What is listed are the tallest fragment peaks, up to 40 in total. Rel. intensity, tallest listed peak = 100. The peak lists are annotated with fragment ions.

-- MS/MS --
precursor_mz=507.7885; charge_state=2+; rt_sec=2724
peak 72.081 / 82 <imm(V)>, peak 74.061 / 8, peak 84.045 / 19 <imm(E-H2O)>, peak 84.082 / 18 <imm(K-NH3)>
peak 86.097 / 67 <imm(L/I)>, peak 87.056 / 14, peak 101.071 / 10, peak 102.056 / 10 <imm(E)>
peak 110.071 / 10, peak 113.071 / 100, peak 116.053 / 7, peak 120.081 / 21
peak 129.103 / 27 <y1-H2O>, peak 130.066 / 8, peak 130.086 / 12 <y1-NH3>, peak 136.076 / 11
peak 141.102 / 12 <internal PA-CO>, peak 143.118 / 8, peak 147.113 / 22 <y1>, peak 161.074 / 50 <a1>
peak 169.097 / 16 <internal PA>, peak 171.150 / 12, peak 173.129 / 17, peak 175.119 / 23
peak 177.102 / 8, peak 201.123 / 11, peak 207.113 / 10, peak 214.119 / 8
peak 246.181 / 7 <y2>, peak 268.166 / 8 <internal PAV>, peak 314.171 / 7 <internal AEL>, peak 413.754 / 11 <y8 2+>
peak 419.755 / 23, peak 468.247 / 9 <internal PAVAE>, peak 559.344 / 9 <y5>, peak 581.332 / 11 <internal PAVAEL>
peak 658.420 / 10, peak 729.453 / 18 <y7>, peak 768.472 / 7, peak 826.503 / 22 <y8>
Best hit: [Carbamidomethyl]-MPAVAELVK
How sure: medium
Other candidates: M[Carbamidomethyl]PAVAELVK - very low
Protein match: Chaperone protein DnaK (dnaK, A0ABY6IB50)
Location: 316-324
Species: Streptomyces peucetius
Precursor neutral mass: 1013.562 Da

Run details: The sample was prepared from Streptomyces peucetius subsp. caesius. Proteolytic enzyme: trypsin. The fragmentation method was HCD, and the measurements were made on Q Exactive HF.